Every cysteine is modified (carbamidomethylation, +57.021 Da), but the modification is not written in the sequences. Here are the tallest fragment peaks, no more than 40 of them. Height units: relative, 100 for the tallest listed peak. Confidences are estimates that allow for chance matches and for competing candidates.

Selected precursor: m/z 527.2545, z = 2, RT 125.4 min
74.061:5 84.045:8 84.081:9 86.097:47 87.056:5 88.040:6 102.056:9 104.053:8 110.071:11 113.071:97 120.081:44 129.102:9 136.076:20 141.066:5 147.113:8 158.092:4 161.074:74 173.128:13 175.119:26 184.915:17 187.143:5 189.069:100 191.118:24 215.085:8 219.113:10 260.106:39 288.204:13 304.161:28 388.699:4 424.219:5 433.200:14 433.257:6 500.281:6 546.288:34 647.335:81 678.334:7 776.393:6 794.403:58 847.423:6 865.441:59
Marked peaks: y(1)+ 175.119, y(2)+ 304.161, y(3)+ 433.200, y(4)+ 546.288, y(5)+ 647.335, y(6)+ 794.403, y(7)+ 865.441, b(2)+ 189.069, b(3)+ 260.106, y(1)-NH3+ 158.092, y(6)-H2O+ 776.393, y(6)-H2O++ 388.699, y(7)-H2O+ 847.423, y(7)-H2O++ 424.219, a(2)+ 161.074, int. AF-CO 191.118, int. AF 219.113, immonium T 74.061, immonium E-H2O 84.045, immonium L/I 86.097, immonium E 102.056, immonium M 104.053, immonium F 120.081
Proposed sequence: GMAFTLEER [likely]; or GMAFTLQ[Deamidated]ER [long shot]
The fragments do not clearly separate these candidates.
Observed mass: 1052.494 Da

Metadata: The sample derives from Homo sapiens. The sample: material: high-grade serous ovarian tumour tissue; clinical group: high-grade serous ovarian cancer. The peptides come from proteins digested with trypsin. Peptides were fragmented with HCD.